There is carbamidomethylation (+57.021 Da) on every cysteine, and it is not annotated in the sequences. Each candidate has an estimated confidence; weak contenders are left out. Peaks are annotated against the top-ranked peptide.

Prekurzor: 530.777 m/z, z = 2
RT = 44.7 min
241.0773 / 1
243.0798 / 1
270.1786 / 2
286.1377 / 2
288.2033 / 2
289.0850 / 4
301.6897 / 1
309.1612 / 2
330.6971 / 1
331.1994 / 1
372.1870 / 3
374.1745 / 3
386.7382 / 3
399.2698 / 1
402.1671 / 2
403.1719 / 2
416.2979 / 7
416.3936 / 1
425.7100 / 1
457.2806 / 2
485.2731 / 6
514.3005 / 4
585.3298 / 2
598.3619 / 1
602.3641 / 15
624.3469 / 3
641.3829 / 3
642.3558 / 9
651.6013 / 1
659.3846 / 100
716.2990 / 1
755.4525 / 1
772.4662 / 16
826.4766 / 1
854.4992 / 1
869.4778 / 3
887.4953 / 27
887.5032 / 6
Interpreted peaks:
288.2033 → y2 +LR
416.2979 → y3 +K
602.3641 → y5 +AD
659.3846 → y6 +G
772.4662 → y7 +I
386.7382 → y7^2+
887.4953 → y8 +D
289.0850 → b2 +(+42.01)-MD
402.1671 → b3 +I
399.2698 → y3-NH3
514.3005 → y4-NH3
585.3298 → y5-NH3
642.3558 → y6-NH3
869.4778 → y8-H2O
374.1745 → a3
286.1377 → DIG internal
372.1870 → GADK internal
Shortlist:
1. (+42.01)-MDIGADKLR: very high, 99%
PTMs: acetylation on the N-terminus | Theoretical neutral mass: 1059.5383 Da | Share of listed intensity explained: 83% | Bond coverage: 6 of 8 | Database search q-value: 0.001 | Measured neutral mass: 1059.539 Da

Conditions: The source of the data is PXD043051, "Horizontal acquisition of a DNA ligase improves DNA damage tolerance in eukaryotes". Source organism: Adineta vaga. Experimental condition: material: whole animal soluble protein extract. Peptides were generated by digestion with trypsin. Instrument | timsTOF Pro.